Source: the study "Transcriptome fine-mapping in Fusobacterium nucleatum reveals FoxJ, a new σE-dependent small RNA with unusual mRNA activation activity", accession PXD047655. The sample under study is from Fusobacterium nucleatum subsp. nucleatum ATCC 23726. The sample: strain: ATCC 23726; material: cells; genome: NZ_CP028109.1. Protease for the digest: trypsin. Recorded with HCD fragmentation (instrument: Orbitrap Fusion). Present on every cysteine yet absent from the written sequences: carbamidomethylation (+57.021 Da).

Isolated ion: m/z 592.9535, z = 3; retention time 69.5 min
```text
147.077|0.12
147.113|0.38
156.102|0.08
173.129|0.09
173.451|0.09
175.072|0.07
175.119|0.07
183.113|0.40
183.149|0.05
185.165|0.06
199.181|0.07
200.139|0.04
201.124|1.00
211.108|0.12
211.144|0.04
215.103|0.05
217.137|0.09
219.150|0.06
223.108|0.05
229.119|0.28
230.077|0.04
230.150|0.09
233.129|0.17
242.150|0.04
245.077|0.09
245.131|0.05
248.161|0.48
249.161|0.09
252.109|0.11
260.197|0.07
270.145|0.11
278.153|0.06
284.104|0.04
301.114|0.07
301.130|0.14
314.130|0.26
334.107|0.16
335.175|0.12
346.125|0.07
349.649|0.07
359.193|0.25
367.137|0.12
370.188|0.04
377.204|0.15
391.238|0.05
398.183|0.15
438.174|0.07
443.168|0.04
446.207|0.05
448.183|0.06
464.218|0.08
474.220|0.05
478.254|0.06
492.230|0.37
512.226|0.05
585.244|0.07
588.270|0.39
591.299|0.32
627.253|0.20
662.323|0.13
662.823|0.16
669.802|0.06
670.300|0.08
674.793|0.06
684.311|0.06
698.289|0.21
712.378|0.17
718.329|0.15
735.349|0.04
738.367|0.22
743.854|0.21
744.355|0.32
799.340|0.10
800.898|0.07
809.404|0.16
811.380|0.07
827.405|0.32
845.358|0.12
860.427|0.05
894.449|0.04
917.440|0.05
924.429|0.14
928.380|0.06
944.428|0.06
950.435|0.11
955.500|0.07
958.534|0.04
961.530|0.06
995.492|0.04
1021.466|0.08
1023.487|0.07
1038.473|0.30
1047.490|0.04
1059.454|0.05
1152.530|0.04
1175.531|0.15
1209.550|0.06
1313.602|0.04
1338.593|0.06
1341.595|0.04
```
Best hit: EVLPYHNDAFVDETK
Conf.: 0.99
Precursor mass error: +1.1 ppm | Explained intensity: 55% | Bonds covered: 13 of 14 | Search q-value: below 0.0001 | Taxon: Fusobacterium nucleatum | Order taken from the database: E1-V2
Marked peaks: 147.113 (y1), 183.149 (internal LP-CO), 201.124 (a2), 211.108 (b2-H2O), 211.144 (internal LP), 215.103 (internal VD), 229.119 (b2), 230.077 (internal ND), 230.150 (y2-H2O), 245.077 (internal DE), 248.161 (y2), 252.109 (internal HN), 301.114 (internal NDA), 301.130 (internal YH), 346.125 (internal DET), 359.193 (y3-H2O), 367.137 (internal HND), 377.204 (y3), 398.183 (internal PYH), 438.174 (internal HNDA), 448.183 (internal NDAF), 474.220 (y4-H2O), 492.230 (y4), 512.226 (internal PYHN), 588.270 (y10(2+)), 591.299 (y5), 627.253 (internal PYHND), 669.802 (y11(2+)), 670.300 (y11(2+) M+1), 698.289 (internal PYHNDA), 718.329 (y12(2+)), 738.367 (y6), 809.404 (y7), 924.429 (y8), 950.435 (b8-H2O), 1021.466 (b9-H2O), 1038.473 (y9), 1175.531 (y10), 1338.593 (y11)